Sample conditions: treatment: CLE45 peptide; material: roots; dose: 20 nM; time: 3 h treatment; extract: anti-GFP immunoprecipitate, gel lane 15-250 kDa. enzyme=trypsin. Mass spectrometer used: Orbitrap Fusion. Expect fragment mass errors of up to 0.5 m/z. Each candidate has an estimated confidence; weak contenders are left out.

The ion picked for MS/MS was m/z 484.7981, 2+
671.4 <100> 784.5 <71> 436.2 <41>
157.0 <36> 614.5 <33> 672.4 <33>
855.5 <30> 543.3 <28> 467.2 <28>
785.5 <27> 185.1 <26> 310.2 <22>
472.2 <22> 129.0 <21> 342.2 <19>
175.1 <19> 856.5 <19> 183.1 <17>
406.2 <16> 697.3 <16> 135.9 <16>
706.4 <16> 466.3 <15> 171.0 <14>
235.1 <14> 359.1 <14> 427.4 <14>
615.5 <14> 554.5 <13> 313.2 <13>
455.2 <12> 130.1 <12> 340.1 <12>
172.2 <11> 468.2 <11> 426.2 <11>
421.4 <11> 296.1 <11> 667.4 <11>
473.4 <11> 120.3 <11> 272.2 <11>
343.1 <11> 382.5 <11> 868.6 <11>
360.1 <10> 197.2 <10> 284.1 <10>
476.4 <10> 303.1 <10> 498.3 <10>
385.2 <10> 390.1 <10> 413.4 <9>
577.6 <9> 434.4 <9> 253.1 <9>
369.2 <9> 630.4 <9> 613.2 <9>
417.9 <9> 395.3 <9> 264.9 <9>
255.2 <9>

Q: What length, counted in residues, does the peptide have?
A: Peptide length = 10 residues.

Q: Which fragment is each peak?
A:
* 175.1 = y1
* 272.2 = y2
* 359.1 = y3
* 472.2 = y4
* 543.3 = y5
* 614.5 = y6
* 671.4 = y7
* 784.5 = y8
* 855.5 = y9
* 185.1 = b2
* 426.2 = b5
* 455.2 = y4-NH3
* 157.0 = a2 or y1-H2O
* 615.5 = y6 isotope
* 672.4 = y7 isotope
* 785.5 = y8 isotope
* 856.5 = y9 isotope

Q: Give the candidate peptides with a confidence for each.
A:
1. IAIGAAISPR	very high, 99%

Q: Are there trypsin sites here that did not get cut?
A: No missed sites.